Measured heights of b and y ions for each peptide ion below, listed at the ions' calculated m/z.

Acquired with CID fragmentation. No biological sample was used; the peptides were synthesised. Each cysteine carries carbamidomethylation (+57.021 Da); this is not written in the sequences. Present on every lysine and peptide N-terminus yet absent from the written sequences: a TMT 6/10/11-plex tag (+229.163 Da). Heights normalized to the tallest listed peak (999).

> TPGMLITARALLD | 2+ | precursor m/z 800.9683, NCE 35
pic 331.2179 intensité 210 b_1
pic 485.2921 intensité 20 b_3
pic 585.8469 intensité 110 b_9^2+
pic 587.3511 intensité 30 y_5
pic 616.3326 intensité 80 b_4
pic 621.3655 intensité 70 b_10^2+
pic 635.8630 intensité 20 y_12^2+
pic 658.3882 intensité 30 y_6
pic 677.9075 intensité 320 b_11^2+
pic 729.4167 intensité 120 b_5
pic 734.4496 intensité 639 b_12^2+
pic 759.4359 intensité 90 y_7
pic 842.5007 intensité 110 b_6
pic 872.5200 intensité 80 y_8
pic 943.5484 intensité 30 b_7
pic 985.6041 intensité 90 y_9
pic 1014.5855 intensité 30 b_8
pic 1116.6445 intensité 30 y_10
pic 1173.6660 intensité 40 y_11
pic 1270.7188 intensité 999 y_12
pic 1354.8079 intensité 20 b_11

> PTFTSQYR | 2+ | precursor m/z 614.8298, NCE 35
pic 175.1190 intensité 116 y_1
pic 327.2230 intensité 14 b_1
pic 327.6639 intensité 14 y_5^2+
pic 338.1823 intensité 174 y_2
pic 428.2707 intensité 319 b_2
pic 466.2408 intensité 72 y_3
pic 553.2729 intensité 188 y_4
pic 575.3391 intensité 463 b_3
pic 654.3206 intensité 261 y_5
pic 676.3867 intensité 492 b_4
pic 763.4188 intensité 319 b_5
pic 801.3890 intensité 275 y_6
pic 891.4774 intensité 999 b_6
pic 902.4366 intensité 275 y_7
pic 1054.5406 intensité 825 b_7

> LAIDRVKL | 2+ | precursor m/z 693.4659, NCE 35
pic 343.2543 intensité 170 b_1
pic 372.7683 intensité 260 y_4^2+
pic 399.7554 intensité 20 b_5^2+
pic 414.2914 intensité 160 b_2
pic 430.2818 intensité 10 y_5^2+
pic 449.2896 intensité 10 b_6^2+
pic 486.8238 intensité 20 y_6^2+
pic 489.3598 intensité 150 y_2
pic 522.3423 intensité 60 y_7^2+
pic 527.3754 intensité 100 b_3
pic 588.4282 intensité 110 y_3
pic 627.9185 intensité 569 b_7^2+
pic 642.4024 intensité 999 b_4
pic 744.5293 intensité 849 y_4
pic 798.5035 intensité 90 b_5
pic 859.5563 intensité 90 y_5
pic 897.5719 intensité 60 b_6
pic 972.6403 intensité 100 y_6
pic 1043.6775 intensité 220 y_7

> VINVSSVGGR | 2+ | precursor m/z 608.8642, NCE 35
pic 175.1190 intensité 50 y_1
pic 232.1404 intensité 10 y_2
pic 238.1348 intensité 20 y_5^2+
pic 289.1619 intensité 70 y_3
pic 329.2386 intensité 599 b_1
pic 331.1850 intensité 20 y_7^2+
pic 388.2303 intensité 60 y_4
pic 442.3227 intensité 350 b_2
pic 444.7485 intensité 20 y_9^2+
pic 475.2623 intensité 110 y_5
pic 556.3656 intensité 390 b_3
pic 562.2944 intensité 280 y_6
pic 655.4340 intensité 300 b_4
pic 661.3628 intensité 160 y_7
pic 742.4661 intensité 190 b_5
pic 775.4057 intensité 490 y_8
pic 829.4981 intensité 220 b_6
pic 888.4897 intensité 999 y_9
pic 928.5665 intensité 220 b_7
pic 985.5880 intensité 110 b_8
pic 1042.6094 intensité 190 b_9

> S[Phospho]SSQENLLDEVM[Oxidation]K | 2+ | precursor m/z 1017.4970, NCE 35
pic 376.2757 intensité 320 y_1
pic 397.1686 intensité 150 b_1
pic 484.2006 intensité 20 b_2
pic 490.2702 intensité 40 y_6^2+
pic 523.3112 intensité 180 y_2
pic 571.2326 intensité 60 b_3
pic 603.8337 intensité 30 y_8^2+
pic 622.3796 intensité 160 y_3
pic 668.3550 intensité 20 y_9^2+
pic 699.2912 intensité 100 b_4
pic 732.3843 intensité 30 y_10^2+
pic 751.4221 intensité 999 y_4
pic 775.9003 intensité 20 y_11^2+
pic 819.4163 intensité 20 y_12^2+
pic 828.3338 intensité 490 b_5
pic 866.4491 intensité 450 y_5
pic 942.3767 intensité 220 b_6
pic 979.5331 intensité 390 y_6
pic 1055.4608 intensité 220 b_7
pic 1092.6172 intensité 180 y_7
pic 1168.5448 intensité 320 b_8
pic 1206.6602 intensité 450 y_8
pic 1283.5718 intensité 829 b_9
pic 1335.7028 intensité 190 y_9
pic 1412.6144 intensité 160 b_10
pic 1463.7614 intensité 90 y_10
pic 1511.6829 intensité 190 b_11
pic 1550.7933 intensité 120 y_11
pic 1637.8253 intensité 250 y_12
pic 1658.7181 intensité 90 b_12

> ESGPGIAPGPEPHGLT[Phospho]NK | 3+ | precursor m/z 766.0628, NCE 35
pic 359.2128 intensité 60 b_1
pic 376.2757 intensité 200 y_1
pic 421.2227 intensité 20 y_5^2+
pic 446.2448 intensité 90 b_2
pic 489.7522 intensité 360 y_6^2+
pic 490.3187 intensité 290 y_2
pic 503.2663 intensité 50 b_3
pic 538.2786 intensité 290 y_7^2+
pic 600.3190 intensité 70 b_4
pic 602.7999 intensité 160 y_8^2+
pic 651.3262 intensité 160 y_9^2+
pic 657.3405 intensité 140 b_5
pic 671.3327 intensité 150 y_3
pic 679.8370 intensité 779 y_10^2+
pic 728.3751 intensité 999 b_13^2+
pic 756.8859 intensité 290 b_14^2+
pic 770.4246 intensité 200 b_6
pic 784.4167 intensité 30 y_4
pic 813.4279 intensité 180 b_15^2+
pic 820.4240 intensité 30 y_13^2+
pic 841.4382 intensité 909 y_5
pic 848.9347 intensité 50 y_14^2+
pic 897.4611 intensité 20 y_15^2+
pic 903.9349 intensité 100 b_16^2+
pic 925.9718 intensité 20 y_16^2+
pic 938.5145 intensité 30 b_8
pic 960.9564 intensité 60 b_17^2+
pic 969.4878 intensité 80 y_17^2+
pic 978.4971 intensité 80 y_6
pic 995.5359 intensité 70 b_9
pic 1075.5499 intensité 70 y_7
pic 1092.5887 intensité 10 b_10
pic 1204.5925 intensité 20 y_8
pic 1221.6312 intensité 330 b_11
pic 1301.6453 intensité 50 y_9
pic 1358.6667 intensité 20 y_10
pic 1455.7195 intensité 20 y_11